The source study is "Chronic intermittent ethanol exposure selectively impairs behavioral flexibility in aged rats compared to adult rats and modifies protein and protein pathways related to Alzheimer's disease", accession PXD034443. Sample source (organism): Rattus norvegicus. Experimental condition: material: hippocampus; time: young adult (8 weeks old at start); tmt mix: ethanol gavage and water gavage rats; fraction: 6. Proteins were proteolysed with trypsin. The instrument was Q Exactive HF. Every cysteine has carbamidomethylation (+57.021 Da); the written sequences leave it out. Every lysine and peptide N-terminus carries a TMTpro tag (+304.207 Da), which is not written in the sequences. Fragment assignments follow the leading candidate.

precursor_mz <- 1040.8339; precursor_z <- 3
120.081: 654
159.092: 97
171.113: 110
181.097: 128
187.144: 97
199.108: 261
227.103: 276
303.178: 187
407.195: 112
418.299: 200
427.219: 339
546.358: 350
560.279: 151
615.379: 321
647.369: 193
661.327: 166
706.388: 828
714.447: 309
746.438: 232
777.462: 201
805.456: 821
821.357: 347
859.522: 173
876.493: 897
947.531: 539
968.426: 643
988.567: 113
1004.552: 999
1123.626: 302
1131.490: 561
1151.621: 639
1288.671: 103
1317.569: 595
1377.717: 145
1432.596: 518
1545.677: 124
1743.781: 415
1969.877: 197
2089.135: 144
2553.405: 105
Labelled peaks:
y2: 303.178
y5: 560.279
y6: 661.327
y7: 821.357
y8: 968.426
y9: 1131.490
y10: 1317.569
y11: 1432.596
y12: 1545.677
y14: 1743.781
y16: 1969.877
b1: 418.299
b2: 546.358
b3: 706.388
b4: 805.456
b5: 876.493
b6: 947.531
b7: 1004.552
b8: 1151.621
b10: 1377.717
a4: 777.462
a8: 1123.626
int(VA): 171.113
int(PT-H2O): 181.097
int(PT): 199.108
int(PE): 227.103
int(PTID): 427.219
Imm-F: 120.081
Imm-W: 159.092
Suggested sequence: LQCVAAGFPEPTIDWYFCTGAEQR
Probability correct: 99%
Elemental formula: C134[13C]7H207N33[15N]2O41S2 | Calculated mass: 3119.4806 Da | Precursor error: -0.2 ppm | Matched intensity: 86% | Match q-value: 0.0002 | Protein: Mast/stem cell growth factor receptor (Kit, Q63116) | Organism: Rattus norvegicus